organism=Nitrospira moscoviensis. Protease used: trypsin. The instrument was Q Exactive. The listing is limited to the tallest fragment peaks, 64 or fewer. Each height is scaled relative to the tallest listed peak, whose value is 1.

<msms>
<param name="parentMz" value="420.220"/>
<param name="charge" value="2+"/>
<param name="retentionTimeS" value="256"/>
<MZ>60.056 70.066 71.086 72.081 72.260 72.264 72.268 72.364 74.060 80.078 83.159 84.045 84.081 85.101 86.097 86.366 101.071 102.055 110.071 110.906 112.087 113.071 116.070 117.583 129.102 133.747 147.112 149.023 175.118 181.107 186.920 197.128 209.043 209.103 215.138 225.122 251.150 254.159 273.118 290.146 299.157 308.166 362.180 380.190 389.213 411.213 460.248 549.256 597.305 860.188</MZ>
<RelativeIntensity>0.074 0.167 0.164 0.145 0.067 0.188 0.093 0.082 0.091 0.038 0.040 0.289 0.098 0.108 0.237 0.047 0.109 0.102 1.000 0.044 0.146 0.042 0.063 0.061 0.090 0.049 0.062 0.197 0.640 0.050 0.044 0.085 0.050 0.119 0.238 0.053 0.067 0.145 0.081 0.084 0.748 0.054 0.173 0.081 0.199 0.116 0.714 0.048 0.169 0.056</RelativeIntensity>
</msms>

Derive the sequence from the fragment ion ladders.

Precursor m/z 420.220 at 2+ works out to 838.425 Da neutral mass.

Reading the y ions from the C-terminus, with water plus a proton (19.018) as the start:
y1 175.118: +156.100 = R
y2 290.146: +115.028 = D
y3 389.213: +99.067 = V
y4 460.248: +71.035 = A
y5 597.305: +137.057 = H
From the final y ion to the full peptide (MH+): 242.13 = a gap that may be E + L/I, or K + N (this step gives no order)

The steps fix [242.13 Da]HAVDR, where a mass stands for residues that they leave open.

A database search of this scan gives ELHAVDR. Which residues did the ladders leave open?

EL accounts for the 242.13 gap (calc. 242.127).
The whole peptide comes to 838.430 Da, against 838.425 measured.

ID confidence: firm
Assignments: 110.071 immonium H | 299.157 y5++ | 460.248 y4 | 175.118 y1 | 84.045 immonium E-H2O | 215.138 a2 | 86.097 immonium L/I | 389.213 y3 | 362.180 b3-H2O | 597.305 y5 | 112.087 immonium R-NH3 | 72.081 immonium V | 209.103 int. HA | 411.213 p-H2O++ | 102.055 a1 | 290.146 y2 | 273.118 y2-NH3 | 380.190 b3 | 251.150 int. LH | 225.122 b2-H2O | 181.107 int. HA-CO